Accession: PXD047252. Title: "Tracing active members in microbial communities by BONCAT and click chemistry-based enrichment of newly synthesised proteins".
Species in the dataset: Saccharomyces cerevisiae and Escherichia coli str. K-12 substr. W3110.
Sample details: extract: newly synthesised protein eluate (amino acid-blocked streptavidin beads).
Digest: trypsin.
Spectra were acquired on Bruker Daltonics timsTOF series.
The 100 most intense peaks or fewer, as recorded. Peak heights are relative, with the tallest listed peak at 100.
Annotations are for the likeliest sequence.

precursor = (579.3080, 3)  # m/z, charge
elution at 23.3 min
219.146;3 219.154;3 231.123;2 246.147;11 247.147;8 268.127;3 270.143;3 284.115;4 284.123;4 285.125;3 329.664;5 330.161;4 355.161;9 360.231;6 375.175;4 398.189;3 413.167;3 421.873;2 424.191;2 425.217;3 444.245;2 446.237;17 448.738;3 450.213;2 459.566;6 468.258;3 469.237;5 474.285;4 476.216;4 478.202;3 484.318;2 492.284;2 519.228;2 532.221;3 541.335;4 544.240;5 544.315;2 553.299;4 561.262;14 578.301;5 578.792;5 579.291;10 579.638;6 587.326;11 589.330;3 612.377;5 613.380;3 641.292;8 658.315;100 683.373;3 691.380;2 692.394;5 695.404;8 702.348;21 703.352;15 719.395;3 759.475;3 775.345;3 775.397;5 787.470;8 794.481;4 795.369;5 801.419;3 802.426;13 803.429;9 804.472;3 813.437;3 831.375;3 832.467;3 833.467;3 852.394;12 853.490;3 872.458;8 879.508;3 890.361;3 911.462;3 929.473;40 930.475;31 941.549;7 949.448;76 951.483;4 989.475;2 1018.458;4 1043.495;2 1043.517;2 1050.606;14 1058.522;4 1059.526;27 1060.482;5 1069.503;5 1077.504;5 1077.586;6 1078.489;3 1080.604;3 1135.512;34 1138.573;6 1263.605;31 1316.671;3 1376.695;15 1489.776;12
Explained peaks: 446.237 (y4), 561.262 (y5 +D), 658.315 (y6 +P), 329.664 (y6^2), 795.369 (y7 +H), 398.189 (y7^2), 852.394 (y8 +G), 949.448 (y9 +P), 1078.489 (y10 +E), 1135.512 (y11 +G), 1263.605 (y12 +K), 1376.695 (y13 +L), 459.566 (y13^3), 1489.776 (y14 +L), 247.147 (b2 +FV), 360.231 (b3 +L), 787.470 (b7), 941.549 (b9 +PG), 544.240 (y5-17), 641.292 (y6-17), 1060.482 (y10-18), 219.146 (a2), 759.475 (a7), 284.123 (int. GEP), 413.167 (int. PDAE)
Suggested sequence: FVLLKGEPGHPDAEAR [99%]
Modifications: none
Calculated monoisotopic mass: 1734.9053 Da
Mass error: -1.8 ppm
Matched intensity: 47%
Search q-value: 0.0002
From protein: D-galactose/methyl-galactoside binding periplasmic protein MglB (mglB, P0AEE5)
Species: Escherichia coli
Precursor neutral mass: 1734.902 Da
Order not shown by the fragments: F1-V2, A13-R16